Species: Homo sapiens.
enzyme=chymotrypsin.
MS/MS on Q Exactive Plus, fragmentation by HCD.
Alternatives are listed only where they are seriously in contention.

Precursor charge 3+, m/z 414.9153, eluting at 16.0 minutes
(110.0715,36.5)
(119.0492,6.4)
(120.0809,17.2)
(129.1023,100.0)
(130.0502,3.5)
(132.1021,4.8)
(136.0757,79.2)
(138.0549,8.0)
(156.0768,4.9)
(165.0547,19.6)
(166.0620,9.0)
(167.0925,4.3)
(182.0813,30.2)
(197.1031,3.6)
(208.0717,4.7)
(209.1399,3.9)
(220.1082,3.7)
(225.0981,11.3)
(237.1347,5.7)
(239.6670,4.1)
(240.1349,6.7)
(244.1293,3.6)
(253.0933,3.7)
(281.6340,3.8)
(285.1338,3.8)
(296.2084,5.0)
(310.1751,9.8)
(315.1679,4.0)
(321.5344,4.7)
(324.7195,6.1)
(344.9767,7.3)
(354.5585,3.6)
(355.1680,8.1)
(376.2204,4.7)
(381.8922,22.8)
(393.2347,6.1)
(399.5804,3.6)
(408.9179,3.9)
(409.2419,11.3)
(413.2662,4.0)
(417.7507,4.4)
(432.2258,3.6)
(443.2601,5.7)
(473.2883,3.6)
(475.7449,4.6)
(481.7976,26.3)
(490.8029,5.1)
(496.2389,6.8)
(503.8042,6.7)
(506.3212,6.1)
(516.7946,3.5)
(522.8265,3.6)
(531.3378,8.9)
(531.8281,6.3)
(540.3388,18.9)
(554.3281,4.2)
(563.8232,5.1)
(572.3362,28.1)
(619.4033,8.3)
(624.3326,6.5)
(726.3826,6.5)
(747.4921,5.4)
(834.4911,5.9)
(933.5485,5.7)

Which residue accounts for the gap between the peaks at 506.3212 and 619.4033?
The difference is 113.0821, which corresponds to leucine or isoleucine (L/I), residue mass 113.0841.

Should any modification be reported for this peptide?
No, nothing to report.

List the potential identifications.
- VHRLIKGEKY (confident)

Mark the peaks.
mz,ion
136.0757,imm Y
110.0715,imm H
182.0813,y1+
572.3362,y9++
381.8922,y9+++
409.2419,parent-NH3+++
310.1751,y2+
531.3378,b9++
619.4033,b5+
496.2389,y4+
503.8042,y8++
624.3326,y5+
506.3212,b4+
393.2347,b3+
933.5485,b8+
443.2601,internal KGEK
237.1347,b2+
747.4921,b6+
563.8232,y9-NH3++
315.1679,internal KGE
408.9179,parent-H2O+++
209.1399,a2+
522.8265,b9-NH3++